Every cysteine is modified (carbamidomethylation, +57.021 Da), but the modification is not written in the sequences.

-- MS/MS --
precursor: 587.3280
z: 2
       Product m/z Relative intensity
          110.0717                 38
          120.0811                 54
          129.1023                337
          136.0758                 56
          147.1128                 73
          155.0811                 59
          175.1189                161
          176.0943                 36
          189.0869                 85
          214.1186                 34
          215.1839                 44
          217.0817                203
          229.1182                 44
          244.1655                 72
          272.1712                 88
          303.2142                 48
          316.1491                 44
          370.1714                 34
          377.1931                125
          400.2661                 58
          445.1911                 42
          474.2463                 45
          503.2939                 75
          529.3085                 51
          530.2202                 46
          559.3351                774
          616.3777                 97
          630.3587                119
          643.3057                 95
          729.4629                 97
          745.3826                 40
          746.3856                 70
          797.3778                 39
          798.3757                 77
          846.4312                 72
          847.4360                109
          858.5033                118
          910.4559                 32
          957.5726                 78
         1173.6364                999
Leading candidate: SEVELIAEKR (confidence 0.99)
Modified residues: none
Elemental formula: C50H88N14O18
Monoisotopic mass: 1172.6401 Da
From protein: malate dehydrogenase (NADP(+)) (LOC100837587, I1I014)
Residues: 406-415
Peak labels: 175.1189 is y_1; 303.2142 is y_2; 503.2939 is y_4; 616.3777 is y_5; 729.4629 is y_6; 858.5033 is y_7; 957.5726 is y_8; 217.0817 is b_2; 316.1491 is b_3; 445.1911 is b_4; 189.0869 is a_2

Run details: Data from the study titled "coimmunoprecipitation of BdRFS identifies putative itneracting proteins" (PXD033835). The sample material stems from Brachypodium distachyon. Peptides were generated by digestion with trypsin. Acquisition was done on Q Exactive HF. Fragment peaks have been charge-reduced to 1+ wherever their charge could be determined.